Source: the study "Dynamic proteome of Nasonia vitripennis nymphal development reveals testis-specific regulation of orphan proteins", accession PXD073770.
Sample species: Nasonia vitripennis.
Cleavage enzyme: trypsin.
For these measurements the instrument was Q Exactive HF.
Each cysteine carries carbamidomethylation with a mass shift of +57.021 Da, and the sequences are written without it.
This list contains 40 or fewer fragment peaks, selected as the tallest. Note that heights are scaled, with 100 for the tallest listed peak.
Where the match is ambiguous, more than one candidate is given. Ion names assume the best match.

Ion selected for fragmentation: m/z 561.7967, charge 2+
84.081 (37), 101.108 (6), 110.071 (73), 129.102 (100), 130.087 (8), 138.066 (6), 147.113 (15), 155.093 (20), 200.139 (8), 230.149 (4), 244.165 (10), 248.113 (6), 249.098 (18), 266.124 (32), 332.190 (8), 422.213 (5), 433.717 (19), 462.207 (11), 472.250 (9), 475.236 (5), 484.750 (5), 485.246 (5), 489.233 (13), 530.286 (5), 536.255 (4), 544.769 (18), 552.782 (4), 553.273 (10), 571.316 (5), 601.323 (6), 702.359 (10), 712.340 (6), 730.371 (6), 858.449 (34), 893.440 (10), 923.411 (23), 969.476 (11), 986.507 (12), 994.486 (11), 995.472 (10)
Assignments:
147.11: y1
244.17: y2
601.32: y5
730.37: y6
893.44: y7
994.49: y8
230.15: b2
129.10: y1-H2O
130.09: y1-NH3
489.23: y8-NH3²⁺
101.11: a1
552.78: p-H2O²⁺
553.27: p-NH3²⁺
84.08: K-NH3 immonium
Peptide candidates: {"KTYETQQPK": 0.90}
PTMs: none; Chemical formula: C49H79N13O17; Calculated mass: 1121.5717 Da; Precursor mass error: +6.4 ppm; Bond coverage: 6 of 8; From protein: C2H2-type domain-containing protein (100679365, A0A7M7GCC8)